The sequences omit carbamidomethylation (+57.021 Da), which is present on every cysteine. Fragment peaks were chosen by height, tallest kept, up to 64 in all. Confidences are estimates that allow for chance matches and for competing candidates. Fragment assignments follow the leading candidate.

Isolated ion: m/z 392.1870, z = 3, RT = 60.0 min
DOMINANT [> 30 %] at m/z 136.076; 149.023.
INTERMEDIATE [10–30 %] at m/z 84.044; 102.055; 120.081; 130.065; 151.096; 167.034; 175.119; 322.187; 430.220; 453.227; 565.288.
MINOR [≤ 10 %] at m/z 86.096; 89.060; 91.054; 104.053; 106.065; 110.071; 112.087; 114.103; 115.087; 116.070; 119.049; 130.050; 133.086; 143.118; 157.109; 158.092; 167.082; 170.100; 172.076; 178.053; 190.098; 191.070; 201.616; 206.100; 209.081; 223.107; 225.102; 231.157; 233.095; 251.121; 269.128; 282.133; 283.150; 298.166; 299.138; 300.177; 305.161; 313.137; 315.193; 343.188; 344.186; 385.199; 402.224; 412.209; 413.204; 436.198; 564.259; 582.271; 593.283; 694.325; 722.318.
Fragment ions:
- 175.119: y1
- 322.187: y2
- 453.227: y3
- 582.271: y4
- 343.188: b2
- 430.220: b3
- 593.283: b4
- 157.109: y1-H2O
- 158.092: y1-NH3
- 305.161: y2-NH3
- 436.198: y3-NH3
- 564.259: y4-H2O
- 412.209: b3-H2O
- 315.193: a2
- 402.224: a3
- 565.288: a4
- 84.044: imm E-H2O
- 102.055: imm E
- 104.053: imm M
- 112.087: imm R-NH3
- 120.081: imm F
- 136.076: imm Y
Putative IDs: {"RWSYEMFR": "99%"}
PTMs: none
Formula: C54H75N15O13S
Precursor mass error: +0.2 ppm
Explained intensity: 53%
Backbone bonds with an ion: 6 of 7
Protein match: Acetyl-CoA carboxylase 1 (ACACA, Q13085)
Position in protein: 139-146
Taxon: Homo sapiens
Neutral mass: 1173.539 Da
Residues the ladder does not order: R1-W2

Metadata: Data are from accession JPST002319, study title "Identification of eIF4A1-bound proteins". Species of origin: Homo sapiens. Sample conditions: strain: HEK293; material: cells; extract: streptavidin pulldown; silac mix: light naive cells vs heavy SBP-tagged eIF4A1-expressing cells. Digested with trypsin. The experiment used Q Exactive as its mass spectrometer.